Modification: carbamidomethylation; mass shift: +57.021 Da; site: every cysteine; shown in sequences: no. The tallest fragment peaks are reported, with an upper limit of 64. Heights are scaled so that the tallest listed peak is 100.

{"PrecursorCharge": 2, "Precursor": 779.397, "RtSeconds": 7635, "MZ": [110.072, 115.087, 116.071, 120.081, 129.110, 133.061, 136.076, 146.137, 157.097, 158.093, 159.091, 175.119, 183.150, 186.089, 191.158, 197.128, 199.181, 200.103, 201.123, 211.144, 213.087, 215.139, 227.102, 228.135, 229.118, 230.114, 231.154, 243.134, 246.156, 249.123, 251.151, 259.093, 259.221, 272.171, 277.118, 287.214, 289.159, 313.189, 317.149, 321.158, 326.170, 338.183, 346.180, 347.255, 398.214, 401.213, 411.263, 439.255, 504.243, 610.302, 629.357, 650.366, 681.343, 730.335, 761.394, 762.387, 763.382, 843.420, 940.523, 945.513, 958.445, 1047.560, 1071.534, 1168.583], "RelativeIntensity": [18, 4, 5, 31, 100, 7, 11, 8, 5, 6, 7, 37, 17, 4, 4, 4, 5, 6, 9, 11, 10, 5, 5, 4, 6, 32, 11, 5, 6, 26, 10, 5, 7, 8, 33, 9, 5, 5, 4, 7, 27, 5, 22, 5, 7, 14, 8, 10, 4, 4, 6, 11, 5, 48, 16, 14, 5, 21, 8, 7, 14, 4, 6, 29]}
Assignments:
- 175.119: y(1)
- 246.156: y(2)
- 504.243: y(4)
- 730.335: y(6)
- 843.420: y(7)
- 958.445: y(8)
- 1071.534: y(9)
- 1168.583: y(10)
- 277.118: b(2)
- 158.093: y(1)-NH3
- 249.123: a(2)
- 326.170: internal-PLD
- 439.255: internal-LPLD
- 120.081: immonium F
Rank 1: FELPLDIPEEEAR (prob. 99%)
PTMs: none
Molecular formula: C70H108N16O24
Theoretical neutral mass: 1556.7722 Da
Intensity explained: 37%
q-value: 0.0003
From protein: Protein unc-13 homolog A (UNC13A, Q9UPW8)
Position in protein: 127-139
Species: Homo sapiens

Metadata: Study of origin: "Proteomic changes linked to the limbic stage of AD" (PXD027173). Sampled organism(s): Homo sapiens. Recorded for this sample: material: brain tissue, entorhinal cortex; clinical group: Alzheimer's disease (Braak stage III-IV); extract: NAS-d3 chemical acetylation, unenriched peptides (global proteome and acetylome). Proteins were subjected to digestion with trypsin. Peptides were fragmented with HCD and the spectra were recorded on Q Exactive HF.